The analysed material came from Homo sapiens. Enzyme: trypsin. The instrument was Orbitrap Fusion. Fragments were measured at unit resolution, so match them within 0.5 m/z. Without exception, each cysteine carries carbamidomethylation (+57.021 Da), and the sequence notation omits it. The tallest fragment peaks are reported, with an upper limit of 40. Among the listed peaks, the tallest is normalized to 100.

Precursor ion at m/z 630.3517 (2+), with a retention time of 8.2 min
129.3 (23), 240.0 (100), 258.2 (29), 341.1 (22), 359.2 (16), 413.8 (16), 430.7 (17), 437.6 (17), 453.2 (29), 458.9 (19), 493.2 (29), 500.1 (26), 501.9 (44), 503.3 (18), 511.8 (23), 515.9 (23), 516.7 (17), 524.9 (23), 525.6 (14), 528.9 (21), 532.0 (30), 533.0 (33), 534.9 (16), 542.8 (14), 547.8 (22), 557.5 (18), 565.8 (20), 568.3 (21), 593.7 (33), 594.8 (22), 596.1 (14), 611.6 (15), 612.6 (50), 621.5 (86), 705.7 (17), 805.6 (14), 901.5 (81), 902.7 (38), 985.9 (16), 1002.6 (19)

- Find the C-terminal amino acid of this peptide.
  Lysine (K)

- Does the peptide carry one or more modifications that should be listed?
  No, none.

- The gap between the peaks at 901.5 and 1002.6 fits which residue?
  Spacing 101.1 -> threonine (T), residue mass 101.0.

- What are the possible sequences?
  * QETLRDLEKK [very likely, 95%]

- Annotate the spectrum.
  [(901.5, "y7"), (1002.6, "y8"), (501.9, "y8²⁺"), (359.2, "b3"), (240.0, "b2-H2O"), (341.1, "b3-H2O"), (258.2, "b2 or y2-NH3"), (557.5, "b9²⁺ or y9-H2O²⁺"), (621.5, "precursor-H2O²⁺")]

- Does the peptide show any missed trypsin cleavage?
  2 skipped, after R5 and K9.